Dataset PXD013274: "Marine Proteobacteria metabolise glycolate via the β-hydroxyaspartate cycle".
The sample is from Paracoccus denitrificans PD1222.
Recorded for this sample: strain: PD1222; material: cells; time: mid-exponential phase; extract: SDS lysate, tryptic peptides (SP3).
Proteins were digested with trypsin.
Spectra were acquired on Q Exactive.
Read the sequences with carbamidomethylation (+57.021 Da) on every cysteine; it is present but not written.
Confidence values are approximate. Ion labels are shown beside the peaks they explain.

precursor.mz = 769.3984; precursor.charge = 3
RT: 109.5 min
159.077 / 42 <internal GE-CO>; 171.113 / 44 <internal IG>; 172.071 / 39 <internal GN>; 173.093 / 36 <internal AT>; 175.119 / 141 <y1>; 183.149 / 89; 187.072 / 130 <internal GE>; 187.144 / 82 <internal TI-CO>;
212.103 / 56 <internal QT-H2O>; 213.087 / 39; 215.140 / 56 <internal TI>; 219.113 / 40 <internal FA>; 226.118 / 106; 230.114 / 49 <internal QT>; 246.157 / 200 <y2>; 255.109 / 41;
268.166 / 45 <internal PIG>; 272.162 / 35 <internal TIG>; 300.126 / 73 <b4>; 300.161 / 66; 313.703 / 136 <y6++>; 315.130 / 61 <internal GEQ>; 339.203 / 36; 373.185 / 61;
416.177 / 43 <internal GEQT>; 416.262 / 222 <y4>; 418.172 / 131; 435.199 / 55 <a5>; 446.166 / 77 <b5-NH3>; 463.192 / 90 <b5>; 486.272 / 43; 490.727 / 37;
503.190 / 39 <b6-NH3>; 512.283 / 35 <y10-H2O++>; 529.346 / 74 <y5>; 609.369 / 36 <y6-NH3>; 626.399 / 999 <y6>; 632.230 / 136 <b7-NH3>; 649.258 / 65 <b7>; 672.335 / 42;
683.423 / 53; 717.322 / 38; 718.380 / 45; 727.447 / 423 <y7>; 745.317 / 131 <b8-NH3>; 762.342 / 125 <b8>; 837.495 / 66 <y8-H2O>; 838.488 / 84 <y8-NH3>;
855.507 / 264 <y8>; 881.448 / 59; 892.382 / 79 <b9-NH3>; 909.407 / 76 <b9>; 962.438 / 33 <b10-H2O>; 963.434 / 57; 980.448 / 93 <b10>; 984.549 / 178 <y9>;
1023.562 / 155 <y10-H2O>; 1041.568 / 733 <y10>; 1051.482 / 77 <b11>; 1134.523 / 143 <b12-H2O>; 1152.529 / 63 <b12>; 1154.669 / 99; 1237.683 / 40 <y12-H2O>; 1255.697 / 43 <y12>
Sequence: AGGNYGEIFAATIGEQTPIGLAR, near certain
Modifications: none; Chemical formula: C102H160N28O33; Theoretical neutral mass: 2305.1703 Da; Precursor error: +1.3 ppm; Share of listed intensity explained: 85%; Backbone bonds with an ion: 17 of 22; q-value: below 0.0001; Taxon: Paracoccus denitrificans; Neutral mass: 2305.173 Da; Order not fixed by the main ion series: A1-N4, G6-E7, G20-L21